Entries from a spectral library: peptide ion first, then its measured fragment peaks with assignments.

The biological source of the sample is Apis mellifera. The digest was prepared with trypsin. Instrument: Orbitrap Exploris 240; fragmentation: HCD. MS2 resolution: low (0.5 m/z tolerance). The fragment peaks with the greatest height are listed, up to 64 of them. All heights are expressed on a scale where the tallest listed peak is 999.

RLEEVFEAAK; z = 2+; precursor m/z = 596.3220
120.1/357 immonium F
129.2/364 a1
130.2/406
136.1/147
147.2/542 y1
157.2/101
159.1/98
169.2/96
173.2/366
175.2/286
183.2/92
185.1/93
187.3/122
197.2/110
201.2/195 y2-NH3
202.2/84
218.2/320 y2
226.2/184
244.2/87
245.2/200
262.2/169
284.2/126
289.3/183 y3
290.3/109
316.3/103
341.2/225
361.3/91
418.3/91 y4
448.3/773
449.3/126
455.2/121
509.3/87
528.3/158 b4
529.4/126
537.2/119
545.3/100
546.2/89
554.3/483
555.3/130
563.3/999
564.3/242
625.4/99
627.4/194 b5
628.5/248
653.4/248
669.3/168
676.4/304
747.5/99
763.4/618
764.4/284
768.4/158
774.5/153 b6
775.5/223 y7-H2O
834.5/186
837.5/93
876.6/105
903.6/125 b7
904.5/499
905.5/109
938.5/120
947.6/167
975.6/244
1018.6/194
1046.7/148
Match confidence: near certain, 99%

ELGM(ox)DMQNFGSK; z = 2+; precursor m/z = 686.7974
120.3/168 immonium F
124.2/149
129.2/287 y1-H2O
130.2/147
136.2/317
141.2/123
147.3/267 y1
159.2/126
171.2/133
175.2/138
185.3/134
188.1/107
197.2/344
198.2/137
199.2/162
200.2/180
201.2/110
205.2/161
213.2/110
215.3/999 a2
216.2/221
225.2/357 b2-H2O
226.2/320
227.2/119
228.2/235
229.2/120
234.2/274 y2
242.3/150
243.2/208 b2
244.2/144
246.2/128
249.3/115
251.2/109
256.2/135
279.2/118
283.2/112
291.2/410 y3
292.2/142
300.3/113 b3
313.3/146
320.2/267
337.2/126
341.3/125
343.3/134
355.2/116
373.2/115
382.3/108
428.2/135
429.2/145 b4-H2O
438.3/354 y4
439.3/121 y4 iso1
480.3/131
535.3/129
544.3/327 b5-H2O
552.4/337 y5
553.2/129 y5 iso1
663.3/249
680.4/233 y6
811.5/237 y7
812.4/123 y7 iso1
926.5/376 y8
927.5/172 y8 iso1
1066.6/193
1130.6/118 y10
Match confidence: near certain, 99%

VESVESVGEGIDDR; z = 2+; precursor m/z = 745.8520
129.2/136
136.1/992
141.2/119
147.2/152
157.2/217 y1-H2O
159.2/397
175.2/467 y1
183.2/182
185.1/309
186.1/149
187.2/260
199.2/341
201.2/803 a2
217.2/398
229.2/799 b2
230.1/142
235.1/205
244.2/163
245.2/158
253.2/135
283.2/331
290.2/875 y2
295.2/138
298.2/955 b3-H2O
299.2/164
300.2/146
316.2/699 b3
317.3/132
322.2/156
330.3/122
334.2/179
344.2/212
362.2/865
363.2/208
369.3/121
380.2/603
381.2/150
385.2/160
396.3/217
397.2/192
402.3/127
405.1/125 y3
413.3/120
423.2/134
427.2/134
430.3/349
433.2/242
451.2/485
484.3/130
498.3/134
515.4/210
575.3/387 y5
599.4/205
704.4/135 y6
761.4/999 y7
762.4/395 y7 iso1
860.5/326 y8
947.6/722 y9
948.6/217 y9 iso1
1076.6/643 y10
1077.6/317 y10 iso1
1175.7/122 y11
1262.8/425 y12
1263.7/234 y12 iso1
Match confidence: near certain, 99%

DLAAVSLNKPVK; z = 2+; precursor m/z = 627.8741
120.1/347
129.2/411 y1-H2O
130.2/187
136.2/693
143.2/188
147.2/416 y1
157.3/125
159.2/152
169.2/182
171.1/173
173.2/191
175.2/177
183.2/210
185.2/164
187.2/251
197.2/130
198.2/168
199.2/163
201.2/999 a2
202.2/156
211.1/138 b2-H2O
215.1/129
221.2/127
226.2/258
227.2/127
228.1/132
229.2/670 b2
230.2/214
233.2/170
237.2/247
238.2/186
240.2/161
243.1/279
244.2/142
249.2/295
258.2/206
265.2/163
266.2/169
276.2/127
277.2/131
283.2/137
284.2/124
286.2/122
300.2/573 b3
301.2/122
325.2/192
328.2/240
343.3/251 y3
354.2/144
363.2/333
364.2/259
371.2/256 b4
383.2/137
400.3/157
482.1/119
610.4/154
620.3/133
783.4/157
784.4/144
785.6/344 y7
786.5/163 y7 iso1
884.6/142 y8
955.7/166 y9
1026.7/119 y10
Match confidence: near certain, 99%

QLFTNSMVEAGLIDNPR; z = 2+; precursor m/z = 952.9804
169.3/97
175.2/193 y1
186.2/120
196.2/297
197.3/408
204.1/158
214.3/819 a2
215.2/103
216.2/127
221.2/104
224.3/326 b2-H2O
225.2/147
231.2/148
233.3/100
237.3/219
242.3/495 b2
243.2/120
249.2/169
255.2/199 y2-NH3
263.2/93
265.2/352
272.3/431 y2
285.2/124
303.3/124
313.2/145
344.3/93
345.3/107
369.3/207 y3-NH3
371.3/233 b3-H2O
372.3/245 b3-NH3
386.3/999 y3
387.3/174 y3 iso1
389.3/367 b3
427.3/105
432.3/118
454.3/99
455.3/175
473.3/156 b4-NH3
484.3/108 y4-NH3
501.3/268 y4
614.4/273 y5
656.4/254
657.3/131
674.4/205 b6-NH3
727.5/124 y6
784.5/495 y7
785.5/155 y7 iso1
855.6/619 y8
856.5/189 y8 iso1
966.6/113 y9-H2O
984.6/746 y9
985.6/328 y9 iso1
1083.7/648 y10
1084.7/274 y10 iso1
1214.8/405 y11
1215.7/226 y11 iso1
1301.8/446 y12
1302.8/212 y12 iso1
1415.8/340 y13
1416.8/207 y13 iso1
1517.0/400 y14
1517.9/239 y14 iso1
1663.9/302 y15
1664.9/235 y15 iso1
Match confidence: near certain, 99%

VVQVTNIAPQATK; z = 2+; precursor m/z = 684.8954
120.2/416
129.2/309 y1-H2O
130.1/185
136.2/631
147.2/281 y1
171.2/536 a2
183.2/344
185.2/183
199.2/499 b2
200.2/745
201.2/207
207.2/195
211.2/192
216.2/362
217.2/189
225.2/217
226.2/585
228.3/474
235.2/219
240.2/185
241.2/222
242.2/430
243.2/427
244.1/623
245.1/203
258.2/256
261.2/243
283.3/767
284.2/205
294.2/227
297.3/415
311.2/667
312.2/372
314.2/225
319.3/190 y3
327.3/636 b3
328.2/205
329.2/451
339.3/295
356.3/324
357.2/220
371.2/218
398.3/227 a4
425.3/339
426.3/174
427.3/189
439.2/243
440.3/214
443.3/218
509.3/205 b5-H2O
526.4/192 y5-H2O
544.4/999 y5
545.4/259 y5 iso1
553.4/196
554.3/318
615.4/466 y6
666.4/205
667.4/408
668.4/274
784.5/456
816.5/255
943.7/362 y9
944.5/185 y9 iso1
1128.7/302
Match confidence: near certain, 99%